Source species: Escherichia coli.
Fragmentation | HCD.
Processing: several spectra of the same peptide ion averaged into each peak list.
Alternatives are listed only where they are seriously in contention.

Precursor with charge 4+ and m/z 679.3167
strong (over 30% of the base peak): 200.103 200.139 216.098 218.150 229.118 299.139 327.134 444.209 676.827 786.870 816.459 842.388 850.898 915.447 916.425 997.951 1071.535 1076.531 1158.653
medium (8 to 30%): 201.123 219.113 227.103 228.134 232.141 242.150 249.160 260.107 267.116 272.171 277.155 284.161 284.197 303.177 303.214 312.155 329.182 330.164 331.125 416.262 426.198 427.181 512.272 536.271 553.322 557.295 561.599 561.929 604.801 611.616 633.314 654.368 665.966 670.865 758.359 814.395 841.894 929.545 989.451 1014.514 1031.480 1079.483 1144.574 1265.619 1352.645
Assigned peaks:
y2 +GR 232.141
y3 +A 303.177
y4 +L 416.262
y5 +H 553.322
y6 +T 654.368
y7 +C(+57.02) 814.395
y8 +T 915.447
y9 +V 1014.514
y10 +G 1071.535
y10(2+) 536.271
y11(2+) +H 604.801
y12 +G 1265.619
y12(2+) 633.314
y13 +S 1352.645
y13(2+) 676.827
y14(2+) +Y 758.359
y15(2+) +G 786.870
y17(2+) +MQ 916.425
y18(2+) +Y 997.951
y19(2+) +Y 1079.483
b2 +LD 229.118
b3 +T 330.164
b4 +N 444.209
b5 +I 557.295
b3-H2O 312.155
b4-H2O 426.198
b4-NH3 427.181
a2 201.123
int. NI-CO 200.139
int. TN 216.098
int. NI 228.134
int. LAG 242.150
int. IY-CO 249.160
int. MQ 260.107
int. IY 277.155
int. YY-CO 299.139
int. YY 327.134
int. TNI 329.182
int. DTN 331.125
Ranked matches:
1. LDTNIYYMQGYSGHGVTC(+57.02)THLAGR - confident
Modified residues: carbamidomethylation on C18; Elemental formula: C117H176N34O37S2; Monoisotopic mass: 2713.2377 Da; Intensity explained: 65%; Cleavages seen: 20 of 23; Protein: Gamma-glutamylputrescine oxidoreductase (puuB, P37906); Species: Escherichia coli